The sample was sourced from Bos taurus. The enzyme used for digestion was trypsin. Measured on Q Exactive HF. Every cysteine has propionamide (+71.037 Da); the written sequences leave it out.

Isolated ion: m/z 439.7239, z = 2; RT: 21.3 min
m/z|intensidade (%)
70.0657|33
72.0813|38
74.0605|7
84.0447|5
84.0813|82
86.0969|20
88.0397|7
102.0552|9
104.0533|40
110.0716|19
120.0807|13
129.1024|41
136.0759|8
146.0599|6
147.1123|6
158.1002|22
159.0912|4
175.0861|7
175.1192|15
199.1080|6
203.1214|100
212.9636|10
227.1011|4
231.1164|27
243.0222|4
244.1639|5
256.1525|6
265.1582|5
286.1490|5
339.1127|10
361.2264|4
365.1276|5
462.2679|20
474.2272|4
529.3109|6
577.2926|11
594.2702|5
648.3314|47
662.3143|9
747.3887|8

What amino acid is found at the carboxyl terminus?
Arginine, i.e. R.

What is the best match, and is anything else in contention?
MVADTVSR, 99%

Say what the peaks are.
72.08  imm. V
74.06  imm. T
88.04  imm. D
104.05  imm. M
175.12  y1
203.12  a2
231.12  b2
462.27  y4
577.29  y5
648.33  y6

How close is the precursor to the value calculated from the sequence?
The theoretical value, m/z 439.7237, yields a relative error of +0.6 ppm.

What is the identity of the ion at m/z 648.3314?
The identity of the m/z 648.3314 peak is y6: the last 6 residues (ADTVSR), charge 1+.

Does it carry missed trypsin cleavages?
Missed sites: 0.